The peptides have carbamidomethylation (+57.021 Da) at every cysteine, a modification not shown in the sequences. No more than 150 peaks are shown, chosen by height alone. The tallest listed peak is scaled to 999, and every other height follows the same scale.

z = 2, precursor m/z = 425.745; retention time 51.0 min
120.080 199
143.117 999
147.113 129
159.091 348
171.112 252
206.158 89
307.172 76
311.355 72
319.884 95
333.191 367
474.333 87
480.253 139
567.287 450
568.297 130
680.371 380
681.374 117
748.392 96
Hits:
- GLISFWK 99%
Mods: none | Elemental formula: C43H63N9O9 | Calculated monoisotopic mass: 849.4749 Da | Explained intensity: 84% | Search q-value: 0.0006 | Source protein: Transmembrane protein 53 (CELE_T10B11.6, Q9TZH8) | Species: Caenorhabditis elegans | Order taken from the database: G1-L2
Peak assignments:
* 120.080 = imm(F)
* 143.117 = a2+
* 147.113 = y1+
* 159.091 = imm(W)
* 171.112 = b2+
* 333.191 = y2+
* 480.253 = y3+
* 567.287 = y4+
* 680.371 = y5+
* 681.374 = y5+ isotope

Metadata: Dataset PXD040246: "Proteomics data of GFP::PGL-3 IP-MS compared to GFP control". Organism: Caenorhabditis elegans. The sample: material: embryos; treatment: heat stress (26 °C); extract: GFP-Trap immunoprecipitation. Peptides were produced with trypsin as the protease. Data were collected with HCD fragmentation on Orbitrap Exploris 480.